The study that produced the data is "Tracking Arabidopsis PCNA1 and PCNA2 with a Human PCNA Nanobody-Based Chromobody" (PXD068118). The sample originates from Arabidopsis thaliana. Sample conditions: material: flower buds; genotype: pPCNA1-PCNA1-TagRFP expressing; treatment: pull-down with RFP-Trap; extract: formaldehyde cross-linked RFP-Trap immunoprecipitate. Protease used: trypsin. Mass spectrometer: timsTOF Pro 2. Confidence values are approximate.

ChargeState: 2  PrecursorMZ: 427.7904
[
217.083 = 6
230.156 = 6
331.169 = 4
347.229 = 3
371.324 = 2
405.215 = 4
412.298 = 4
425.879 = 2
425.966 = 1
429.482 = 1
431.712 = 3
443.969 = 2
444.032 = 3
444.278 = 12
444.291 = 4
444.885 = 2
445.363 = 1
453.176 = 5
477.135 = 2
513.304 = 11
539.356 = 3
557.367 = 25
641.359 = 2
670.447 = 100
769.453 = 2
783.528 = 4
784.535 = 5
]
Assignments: 347.229 (y3); 444.278 (y4); 557.367 (y5); 670.447 (y6); 783.528 (y7); 539.356 (y5-H2O)
Ranked matches:
1) ALLLPVTK: secure
PTMs: none
Chemical formula: C41H75N9O10
Calculated mass: 853.5637 Da